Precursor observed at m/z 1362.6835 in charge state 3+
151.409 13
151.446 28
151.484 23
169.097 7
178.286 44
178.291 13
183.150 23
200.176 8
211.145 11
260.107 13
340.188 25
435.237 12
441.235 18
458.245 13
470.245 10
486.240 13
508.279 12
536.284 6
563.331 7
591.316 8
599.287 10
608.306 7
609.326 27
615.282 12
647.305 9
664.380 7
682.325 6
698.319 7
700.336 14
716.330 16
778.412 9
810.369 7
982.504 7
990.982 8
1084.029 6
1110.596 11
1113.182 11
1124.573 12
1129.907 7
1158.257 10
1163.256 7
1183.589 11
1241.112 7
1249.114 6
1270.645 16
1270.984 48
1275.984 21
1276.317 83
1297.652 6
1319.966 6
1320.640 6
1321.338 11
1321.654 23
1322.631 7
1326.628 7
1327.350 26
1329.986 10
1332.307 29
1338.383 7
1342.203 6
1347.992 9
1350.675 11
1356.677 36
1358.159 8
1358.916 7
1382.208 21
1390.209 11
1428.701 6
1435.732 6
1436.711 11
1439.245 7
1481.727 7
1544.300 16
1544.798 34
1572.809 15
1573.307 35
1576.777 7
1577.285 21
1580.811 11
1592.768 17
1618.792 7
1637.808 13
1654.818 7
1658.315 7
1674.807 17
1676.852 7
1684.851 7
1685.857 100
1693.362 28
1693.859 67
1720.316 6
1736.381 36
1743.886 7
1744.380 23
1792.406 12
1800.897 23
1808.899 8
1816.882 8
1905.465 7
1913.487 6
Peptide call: VC[Carbamidomethyl]P[Oxidation]IETPEGPNIGLINSLSVYAQTNEYGFLETPYRK (confidence 30%) or VC[Carbamidomethyl]PIETP[Oxidation]EGPNIGLINSLSVYAQTNEYGFLETPYRK (confidence 5%)
The site of the modification is ambiguous.
Observed mass: 4085.029 Da
Labelled peaks, taking the likeliest candidate: 563.331 [y4]; 664.380 [y5]; 1110.596 [y9]; 1816.882 [y15]; 1183.589 [y20(2+)]; 1382.208 [y24(2+)]; 1544.300 [y27(2+)]; 1572.809 [y28(2+)]; 1685.857 [y30(2+)]; 1736.381 [y31(2+)]; 1800.897 [y32(2+)]; 1276.317 [y34(3+)]; 260.107 [b2]; 486.240 [b4]; 615.282 [b5]; 716.330 [b6]; 1676.852 [y30-18(2+)]; 1905.465 [y34-17(2+)]; 698.319 [b6-18]; 458.245 [a4]; 1356.677 [precursor-18(3+)]; 441.235 [internal IETP]; 608.306 [internal PEGPNI]; 1544.798 [y27(2+) iso1]; 1573.307 [y28(2+) iso1]

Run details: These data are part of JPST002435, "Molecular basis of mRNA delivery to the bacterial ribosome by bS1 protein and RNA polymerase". Origin (species): Escherichia coli. Sample conditions: fraction: peptide SEC fraction 5. The digest was prepared with trypsin. How were the spectra acquired? On Orbitrap Fusion Lumos, using HCD.